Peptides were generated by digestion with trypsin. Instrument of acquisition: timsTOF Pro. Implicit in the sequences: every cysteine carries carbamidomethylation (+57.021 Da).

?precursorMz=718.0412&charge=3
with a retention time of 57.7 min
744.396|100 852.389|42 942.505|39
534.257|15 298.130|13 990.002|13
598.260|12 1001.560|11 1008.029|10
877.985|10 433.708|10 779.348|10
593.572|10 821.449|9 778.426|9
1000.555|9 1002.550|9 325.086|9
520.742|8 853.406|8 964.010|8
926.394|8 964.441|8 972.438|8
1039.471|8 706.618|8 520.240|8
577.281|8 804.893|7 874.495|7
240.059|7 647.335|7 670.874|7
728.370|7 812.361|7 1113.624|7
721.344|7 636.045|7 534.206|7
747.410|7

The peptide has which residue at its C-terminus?
R (arginine).

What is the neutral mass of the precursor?
Neutral mass = 3 × (m/z − 1.00728) = 2151.102 Da.

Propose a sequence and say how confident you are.
HMETVVDNLLQKPLPFDR
Posterior probability: 0.99
Competing matches: none

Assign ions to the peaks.
744.40 [y6+], 942.51 [y16++], 534.26 [y4+], 598.26 [b5+], 1001.56 [y8+ isotope], 1008.03 [y17++], 877.99 [y15++], 1000.56 [y8+], 520.74 [b9++ isotope], 926.39 [b8+], 1039.47 [b9+], 520.24 [b9++], 647.34 [y5+], 670.87 [y11++], 812.36 [b7+], 1113.62 [y9+]

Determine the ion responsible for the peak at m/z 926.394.
m/z 926.394: b8+, the first 8 residues (HMETVVDN), charge 1+.

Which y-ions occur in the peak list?
y4, y5, y6, y8, y9, y11, y15, y16 and y17.

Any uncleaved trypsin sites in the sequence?
No, none.